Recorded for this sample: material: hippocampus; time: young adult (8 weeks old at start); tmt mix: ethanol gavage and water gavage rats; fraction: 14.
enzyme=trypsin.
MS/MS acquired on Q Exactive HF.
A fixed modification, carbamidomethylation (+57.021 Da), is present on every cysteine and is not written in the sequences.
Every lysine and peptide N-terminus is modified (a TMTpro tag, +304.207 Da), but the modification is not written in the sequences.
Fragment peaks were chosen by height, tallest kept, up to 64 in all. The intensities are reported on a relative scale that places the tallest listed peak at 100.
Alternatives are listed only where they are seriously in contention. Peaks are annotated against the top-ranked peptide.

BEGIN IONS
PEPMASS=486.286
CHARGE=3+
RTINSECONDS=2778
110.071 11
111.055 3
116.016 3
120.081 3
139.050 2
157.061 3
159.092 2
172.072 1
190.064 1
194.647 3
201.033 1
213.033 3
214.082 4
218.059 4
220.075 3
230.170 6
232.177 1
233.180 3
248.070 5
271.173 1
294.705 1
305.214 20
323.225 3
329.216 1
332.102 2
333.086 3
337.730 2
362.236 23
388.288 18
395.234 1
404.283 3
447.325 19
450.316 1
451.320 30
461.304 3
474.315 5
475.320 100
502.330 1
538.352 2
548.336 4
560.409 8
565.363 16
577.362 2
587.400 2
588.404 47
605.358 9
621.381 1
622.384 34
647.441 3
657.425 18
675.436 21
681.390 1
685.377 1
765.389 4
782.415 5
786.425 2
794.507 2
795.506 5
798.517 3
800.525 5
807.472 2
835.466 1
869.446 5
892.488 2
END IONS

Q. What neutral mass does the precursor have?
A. Computed: 1455.836 Da. Method: (m/z − 1.00728) × 3.

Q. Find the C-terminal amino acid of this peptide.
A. Lysine, i.e. K.

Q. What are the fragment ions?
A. y1 +K at 451.320; y2 +N at 565.363; y3 +G at 622.384; y4 +C at 782.415; y5 +S at 869.446; b1 +G at 362.236; b2 +L at 475.320; b3 +I at 588.404; b4 +S at 675.436; b5 +C at 835.466; b6 +G at 892.488; y2-NH3 at 548.336; y3-NH3 at 605.358; y4-NH3 at 765.389; b4-H2O at 657.425; a2 at 447.325; a3 at 560.409; a4 at 647.441; a5 at 807.472; internal GN at 172.072; internal CG-CO at 190.064; internal CG at 218.059; internal SC-CO at 220.075; internal SC at 248.070; internal CGN at 332.102; intact tag at 305.214

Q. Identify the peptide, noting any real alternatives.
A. GLISCGNK, probability 99%

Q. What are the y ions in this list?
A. y1, y2, y3, y4 and y5.

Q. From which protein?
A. Fascin (Fscn1, P85845), residues 15 to 22.

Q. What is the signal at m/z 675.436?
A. At m/z 675.436: b4, corresponding to the first 4 residues (GLIS), charge 1+.

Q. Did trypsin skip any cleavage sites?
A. Missed cleavages: none.